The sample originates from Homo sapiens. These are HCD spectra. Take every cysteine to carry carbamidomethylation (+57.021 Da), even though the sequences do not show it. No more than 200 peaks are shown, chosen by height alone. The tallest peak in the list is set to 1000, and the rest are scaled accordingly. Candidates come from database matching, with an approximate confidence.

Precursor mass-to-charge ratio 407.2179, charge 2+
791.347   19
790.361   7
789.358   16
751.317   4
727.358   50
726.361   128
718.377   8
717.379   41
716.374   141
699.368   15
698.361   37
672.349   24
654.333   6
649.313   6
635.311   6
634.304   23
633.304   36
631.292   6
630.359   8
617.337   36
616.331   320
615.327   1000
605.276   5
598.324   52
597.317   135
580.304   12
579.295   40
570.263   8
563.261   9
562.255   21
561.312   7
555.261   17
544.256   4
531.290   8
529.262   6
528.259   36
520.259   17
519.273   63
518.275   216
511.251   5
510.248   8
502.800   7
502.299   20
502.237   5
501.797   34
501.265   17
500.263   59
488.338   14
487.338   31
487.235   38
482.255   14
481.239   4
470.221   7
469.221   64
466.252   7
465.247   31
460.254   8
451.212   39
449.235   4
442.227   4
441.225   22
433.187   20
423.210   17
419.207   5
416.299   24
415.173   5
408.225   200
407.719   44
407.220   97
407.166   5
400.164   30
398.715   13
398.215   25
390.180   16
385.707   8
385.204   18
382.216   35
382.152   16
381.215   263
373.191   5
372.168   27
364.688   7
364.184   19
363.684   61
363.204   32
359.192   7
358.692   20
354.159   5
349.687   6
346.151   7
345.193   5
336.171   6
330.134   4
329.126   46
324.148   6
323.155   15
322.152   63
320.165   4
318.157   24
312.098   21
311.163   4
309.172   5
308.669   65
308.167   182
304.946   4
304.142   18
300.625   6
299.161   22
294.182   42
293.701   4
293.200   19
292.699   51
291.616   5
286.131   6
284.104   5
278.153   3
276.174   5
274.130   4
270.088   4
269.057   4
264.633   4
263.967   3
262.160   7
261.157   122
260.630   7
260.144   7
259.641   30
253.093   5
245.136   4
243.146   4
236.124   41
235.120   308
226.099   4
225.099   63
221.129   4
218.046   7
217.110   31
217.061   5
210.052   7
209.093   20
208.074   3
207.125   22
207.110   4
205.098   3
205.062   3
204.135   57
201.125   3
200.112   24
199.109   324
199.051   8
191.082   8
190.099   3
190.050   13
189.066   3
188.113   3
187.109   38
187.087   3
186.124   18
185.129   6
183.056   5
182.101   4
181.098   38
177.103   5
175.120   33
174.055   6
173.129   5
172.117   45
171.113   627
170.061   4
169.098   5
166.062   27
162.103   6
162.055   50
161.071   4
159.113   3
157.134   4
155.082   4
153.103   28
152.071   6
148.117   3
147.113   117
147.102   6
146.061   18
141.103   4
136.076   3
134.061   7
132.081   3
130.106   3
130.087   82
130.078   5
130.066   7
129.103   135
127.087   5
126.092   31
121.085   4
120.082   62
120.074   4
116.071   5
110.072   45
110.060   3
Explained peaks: 147.11 -> y1 +K, 294.18 -> y2 +F, 381.22 -> y3 +S, 518.28 -> y4 +H, 259.64 -> y4 2+, 615.33 -> y5 +P, 308.17 -> y5 2+, 716.37 -> y6 +T, 358.69 -> y6 2+, 199.11 -> b2 +PT, 520.26 -> b5 +PHS, 260.63 -> b5 2+, 129.10 -> y1-H2O, 130.09 -> y1-NH3, 276.17 -> y2-H2O, 363.20 -> y3-H2O, 500.26 -> y4-H2O, 597.32 -> y5-H2O, 299.16 -> y5-H2O 2+, 698.36 -> y6-H2O, 349.69 -> y6-H2O 2+, 181.10 -> b2-H2O, 278.15 -> b3-H2O, 649.31 -> b6-H2O, 171.11 -> a2, 398.22 -> precursor-H2O 2+, 407.22 -> precursor 2+, 207.13 -> int(PH-CO), 225.10 -> int(HS), 235.12 -> int(PH), 304.14 -> int(PHS-H2O), 322.15 -> int(PHS), 354.16 -> int(HSF-H2O), 372.17 -> int(HSF), 469.22 -> int(PHSF), 110.07 -> imm. H, 120.08 -> imm. F, 121.09 -> imm. F 13C, 148.12 -> y1 13C, 172.12 -> a2 13C, 182.10 -> b2-H2O 13C, 200.11 -> b2 13C, 236.12 -> int(PH) 13C, 260.14 -> y4 2+ 13C, 308.67 -> y5 2+ 13C, 309.17 -> y5 2+ 13C2, 323.16 -> int(PHS) 13C, 359.19 -> y6 2+ 13C, 382.22 -> y3 13C, 398.72 -> precursor-H2O 2+ 13C, 407.72 -> precursor 2+ 13C, 470.22 -> int(PHSF) 13C, 501.27 -> y4-H2O 13C, 519.27 -> y4 13C, 598.32 -> y5-H2O 13C, 616.33 -> y5 13C, 617.34 -> y5 13C2, 699.37 -> y6-H2O 13C, 717.38 -> y6 13C, 718.38 -> y6 13C2
Candidates: {"PTPHSFK": 0.99}
PTMs: none
Molecular formula: C38H56N10O10
Species: Homo sapiens
Observed mass: 812.421 Da
Order taken from the database: none